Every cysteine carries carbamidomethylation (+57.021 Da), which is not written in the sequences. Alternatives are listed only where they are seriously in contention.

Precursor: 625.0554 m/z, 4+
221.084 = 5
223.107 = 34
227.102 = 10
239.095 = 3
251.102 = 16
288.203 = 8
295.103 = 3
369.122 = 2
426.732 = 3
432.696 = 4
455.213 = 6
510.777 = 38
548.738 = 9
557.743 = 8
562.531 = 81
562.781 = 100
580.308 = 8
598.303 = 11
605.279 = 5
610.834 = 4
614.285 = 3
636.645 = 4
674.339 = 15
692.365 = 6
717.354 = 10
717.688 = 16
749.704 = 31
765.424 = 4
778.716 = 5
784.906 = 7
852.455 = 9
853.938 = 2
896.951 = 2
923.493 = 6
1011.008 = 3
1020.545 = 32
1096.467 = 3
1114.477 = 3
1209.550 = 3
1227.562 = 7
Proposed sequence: YSPELDSHGQYSLPASGKYELR (confidence 0.99)
Molecular formula: C111H165N29O37
Precursor error: +0.2 ppm
Explained intensity: 93%
Bonds covered: 15 of 21
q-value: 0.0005
Observed mass: 2496.192 Da
Order taken from the database: S7-H8, G9-Q10, S12-L13, G17-K18, Y19-E20, L21-R22
Peak annotations: 288.203 = y2; 580.308 = y4; 765.424 = y6; 852.455 = y7; 426.732 = y7^2; 923.493 = y8; 1020.545 = y9; 510.777 = y9^2; 610.834 = y11^2; 692.365 = y12^2; 784.906 = y14^2; 896.951 = y16^2; 598.303 = y16^3; 636.645 = y17^3; 1011.008 = y18^2; 674.339 = y18^3; 717.354 = y19^3; 749.704 = y20^3; 562.531 = y20^4; 778.716 = y21^3; 251.102 = b2; 1114.477 = b10; 557.743 = b10^2; 1096.467 = b10-18; 548.738 = b10-18^2; 223.107 = a2; 227.102 = int PE; 455.213 = int PELD; 562.781 = y20^4 iso1; 717.688 = y19^3 iso1

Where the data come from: Digest: trypsin. The mass spectrometer used was Orbitrap Exploris 480, with HCD as the fragmentation method.